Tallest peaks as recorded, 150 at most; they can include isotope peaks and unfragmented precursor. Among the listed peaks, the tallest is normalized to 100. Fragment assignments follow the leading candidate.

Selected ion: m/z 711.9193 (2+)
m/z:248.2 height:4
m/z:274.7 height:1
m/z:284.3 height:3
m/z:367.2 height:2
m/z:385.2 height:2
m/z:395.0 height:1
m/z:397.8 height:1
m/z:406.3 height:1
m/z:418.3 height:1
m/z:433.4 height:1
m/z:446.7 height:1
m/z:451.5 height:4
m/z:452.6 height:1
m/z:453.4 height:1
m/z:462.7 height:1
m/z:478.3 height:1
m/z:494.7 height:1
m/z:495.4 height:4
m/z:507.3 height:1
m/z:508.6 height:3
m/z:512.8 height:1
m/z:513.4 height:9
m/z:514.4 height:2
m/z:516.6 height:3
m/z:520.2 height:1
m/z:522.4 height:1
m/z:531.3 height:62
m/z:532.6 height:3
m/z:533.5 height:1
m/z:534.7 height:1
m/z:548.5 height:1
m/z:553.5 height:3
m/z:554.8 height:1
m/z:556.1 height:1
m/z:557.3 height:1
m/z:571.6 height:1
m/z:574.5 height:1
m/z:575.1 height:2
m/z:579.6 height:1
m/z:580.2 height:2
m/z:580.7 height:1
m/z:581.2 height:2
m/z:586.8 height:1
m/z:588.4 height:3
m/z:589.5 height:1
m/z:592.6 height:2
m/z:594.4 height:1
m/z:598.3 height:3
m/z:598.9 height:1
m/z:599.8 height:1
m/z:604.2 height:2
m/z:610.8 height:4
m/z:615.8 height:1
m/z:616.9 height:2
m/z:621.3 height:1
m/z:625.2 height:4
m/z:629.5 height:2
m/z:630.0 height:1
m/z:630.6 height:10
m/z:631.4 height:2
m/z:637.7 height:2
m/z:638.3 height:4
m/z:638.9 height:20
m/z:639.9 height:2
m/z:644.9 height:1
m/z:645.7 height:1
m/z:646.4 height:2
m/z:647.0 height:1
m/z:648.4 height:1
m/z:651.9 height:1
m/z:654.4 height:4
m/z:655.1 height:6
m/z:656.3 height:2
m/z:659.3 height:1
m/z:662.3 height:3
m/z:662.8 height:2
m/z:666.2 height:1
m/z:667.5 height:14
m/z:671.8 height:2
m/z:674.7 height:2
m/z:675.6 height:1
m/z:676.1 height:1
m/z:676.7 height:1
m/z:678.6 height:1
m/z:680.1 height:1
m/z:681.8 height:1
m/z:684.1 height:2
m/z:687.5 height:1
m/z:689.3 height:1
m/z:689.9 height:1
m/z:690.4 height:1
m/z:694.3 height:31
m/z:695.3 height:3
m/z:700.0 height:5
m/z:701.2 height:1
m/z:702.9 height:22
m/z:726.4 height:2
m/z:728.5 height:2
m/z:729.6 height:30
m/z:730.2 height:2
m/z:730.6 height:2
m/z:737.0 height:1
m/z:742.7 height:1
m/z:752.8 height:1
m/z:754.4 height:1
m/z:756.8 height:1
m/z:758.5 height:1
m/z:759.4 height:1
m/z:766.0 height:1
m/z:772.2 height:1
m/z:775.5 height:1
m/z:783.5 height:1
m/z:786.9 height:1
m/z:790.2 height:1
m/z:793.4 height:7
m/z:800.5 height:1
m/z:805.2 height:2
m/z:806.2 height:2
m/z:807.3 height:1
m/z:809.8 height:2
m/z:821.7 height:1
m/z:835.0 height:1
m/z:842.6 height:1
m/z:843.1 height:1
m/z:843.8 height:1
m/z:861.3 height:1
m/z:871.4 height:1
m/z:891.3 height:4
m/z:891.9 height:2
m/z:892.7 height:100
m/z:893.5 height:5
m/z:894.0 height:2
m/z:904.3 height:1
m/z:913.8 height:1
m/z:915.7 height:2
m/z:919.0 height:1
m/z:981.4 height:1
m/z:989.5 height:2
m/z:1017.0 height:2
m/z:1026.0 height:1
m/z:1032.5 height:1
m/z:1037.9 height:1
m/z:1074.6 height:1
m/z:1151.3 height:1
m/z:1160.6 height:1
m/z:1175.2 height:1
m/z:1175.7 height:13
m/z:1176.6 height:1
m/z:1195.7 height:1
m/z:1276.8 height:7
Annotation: y2 +TQ = 248.2; y4 +PW = 531.3; y5 +Y = 694.3; y6 +V = 793.4; b3 +[+304.2071]-LLV = 630.6; b4 +V = 729.6; b7 +YPW = 1175.7; b8 +T = 1276.8; b2-H2O = 513.4; y7 or b5 = 892.7; p-H2O++ = 702.9; b2-H2O isotope = 514.4; b3 isotope = 631.4; y5 isotope = 695.3; b7 isotope = 1176.6
First choice: [+304.2071]-LLVVYPWTQ
Probability correct: 99%
Alternatives: none
PTMs: a TMTpro tag on the N-terminus | Monoisotopic mass: 1421.8243 Da | Intensity explained: 55% | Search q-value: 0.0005 | Observed mass: 1421.824 Da

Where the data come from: Sample: Mus musculus. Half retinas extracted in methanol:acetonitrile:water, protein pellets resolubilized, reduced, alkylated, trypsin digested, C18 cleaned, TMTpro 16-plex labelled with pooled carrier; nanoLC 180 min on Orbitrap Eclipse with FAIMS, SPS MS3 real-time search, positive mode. Sample conditions: material: retina; mixed conditions: nine mouse strains at 4, 12 and 18 months, both sexes, plus pooled carrier channel. Proteins were digested with trypsin. Data were collected with CID fragmentation on Orbitrap Eclipse. Expect fragment mass errors of up to 0.5 m/z.